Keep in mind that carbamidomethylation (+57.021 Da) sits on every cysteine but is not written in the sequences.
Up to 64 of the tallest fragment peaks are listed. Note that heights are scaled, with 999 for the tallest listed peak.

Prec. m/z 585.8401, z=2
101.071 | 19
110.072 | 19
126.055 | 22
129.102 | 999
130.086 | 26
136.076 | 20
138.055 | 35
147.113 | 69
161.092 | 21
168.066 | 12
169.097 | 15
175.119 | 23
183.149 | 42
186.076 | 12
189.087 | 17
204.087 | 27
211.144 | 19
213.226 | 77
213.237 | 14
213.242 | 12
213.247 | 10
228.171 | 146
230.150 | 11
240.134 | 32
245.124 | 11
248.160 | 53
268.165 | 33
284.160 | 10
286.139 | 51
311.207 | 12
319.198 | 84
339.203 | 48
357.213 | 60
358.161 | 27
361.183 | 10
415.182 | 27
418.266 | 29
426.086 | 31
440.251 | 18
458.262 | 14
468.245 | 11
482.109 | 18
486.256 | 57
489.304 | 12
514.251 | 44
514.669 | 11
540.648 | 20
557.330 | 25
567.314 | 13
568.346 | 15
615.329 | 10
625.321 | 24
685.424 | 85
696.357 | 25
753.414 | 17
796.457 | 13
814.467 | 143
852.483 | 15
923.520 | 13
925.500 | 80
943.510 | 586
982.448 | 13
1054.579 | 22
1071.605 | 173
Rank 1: VKEEVPAVATK (prob. 0.99)
Mass error: +0.0 ppm
Share of listed intensity explained: 80%
Cleavages seen: 9 of 10
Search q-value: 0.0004
Neutral mass: 1169.666 Da
Stretches of unproven order: V5-P6
Labelled peaks: 147.11 y1 | 248.16 y2 | 319.20 y3 | 418.27 y4 | 489.30 y5 | 685.42 y7 | 814.47 y8 | 943.51 y9 | 1071.61 y10 | 228.17 b2 | 357.21 b3 | 486.26 b4 | 753.41 b7 | 852.48 b8 | 923.52 b9 | 129.10 y1-H2O | 130.09 y1-NH3 | 230.15 y2-H2O | 568.35 y6-H2O | 796.46 y8-H2O | 925.50 y9-H2O | 1054.58 y10-NH3 | 211.14 b2-NH3 | 339.20 b3-H2O | 468.25 b4-H2O | 567.31 b5-H2O | 284.16 b5-H2O++ | 458.26 a4 | 169.10 internal-PA | 268.17 internal-VPA | 358.16 internal-EEV | 440.25 internal-PAVAT

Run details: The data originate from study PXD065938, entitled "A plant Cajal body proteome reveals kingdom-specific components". Taxon: Nicotiana benthamiana. Digestion was done with trypsin. Processing: isotope clusters collapsed and converted to charge 1; other peaks left as measured.